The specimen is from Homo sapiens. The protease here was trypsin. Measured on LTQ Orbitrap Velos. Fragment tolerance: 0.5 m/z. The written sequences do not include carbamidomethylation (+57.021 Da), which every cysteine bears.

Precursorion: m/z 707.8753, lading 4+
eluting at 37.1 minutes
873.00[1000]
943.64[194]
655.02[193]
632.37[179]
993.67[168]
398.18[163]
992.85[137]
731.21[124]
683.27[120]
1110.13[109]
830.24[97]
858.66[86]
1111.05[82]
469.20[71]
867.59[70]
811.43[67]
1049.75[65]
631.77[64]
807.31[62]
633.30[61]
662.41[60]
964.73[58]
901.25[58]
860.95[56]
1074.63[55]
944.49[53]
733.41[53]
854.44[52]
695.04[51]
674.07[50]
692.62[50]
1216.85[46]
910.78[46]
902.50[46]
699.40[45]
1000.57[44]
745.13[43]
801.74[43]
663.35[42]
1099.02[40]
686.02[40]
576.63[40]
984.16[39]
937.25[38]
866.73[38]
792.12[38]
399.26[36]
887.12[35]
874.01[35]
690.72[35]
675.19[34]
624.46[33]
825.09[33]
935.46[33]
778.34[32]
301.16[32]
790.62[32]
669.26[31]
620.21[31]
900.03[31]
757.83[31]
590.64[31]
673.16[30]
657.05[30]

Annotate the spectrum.
301.16: y3 +PGK; 398.18: y4 +P; 469.20: y5 +A; 632.37: y6 +Y; 731.21: y7 +V; 830.24: y22³⁺; 873.00: y24³⁺ +GA; 900.03: b16²⁺; 992.85: b18²⁺ +EG; 1099.02: b20²⁺ +LV; 399.26: y4+i; 633.30: y6+i

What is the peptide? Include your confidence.
* VIGANKNQEEEKSGKWEGLVYAPPGK - 99%